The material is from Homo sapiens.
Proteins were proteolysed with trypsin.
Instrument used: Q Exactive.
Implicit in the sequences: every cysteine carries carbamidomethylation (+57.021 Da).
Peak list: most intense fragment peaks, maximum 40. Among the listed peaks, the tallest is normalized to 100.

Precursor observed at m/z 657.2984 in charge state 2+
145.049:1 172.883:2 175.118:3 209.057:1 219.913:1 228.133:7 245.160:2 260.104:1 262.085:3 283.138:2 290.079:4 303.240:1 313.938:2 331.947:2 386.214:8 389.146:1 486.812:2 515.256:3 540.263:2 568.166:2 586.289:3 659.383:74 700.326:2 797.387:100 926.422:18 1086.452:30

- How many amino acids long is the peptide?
  It has 13 residues.

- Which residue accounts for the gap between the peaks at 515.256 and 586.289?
  Between the peaks lies a gap of 71.033, matching alanine (A), for which the residue mass is 71.037.

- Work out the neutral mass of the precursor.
  1312.582 Da = 2 × (m/z − 1.00728).

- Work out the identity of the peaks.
  y(1) (175.118) | b(3) (228.133) | int VC (260.104) | int CE-CO (262.085) | int PNA (283.138) | int CE (290.079) | y(4) (386.214) | int VCE (389.146) | y(5) (515.256) | y(6) (586.289) | y(7) (700.326) | y(8) (797.387) | y(9) (926.422) | y(10) (1086.452)

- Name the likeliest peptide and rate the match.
  GAVCEPNAEGPGR
Assignment confidence: 99%

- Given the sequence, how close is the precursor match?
  From the calculated m/z, 657.2988, an error of -0.6 ppm follows.

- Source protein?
  Agrin (AGRN, O00468), residues 180 to 192.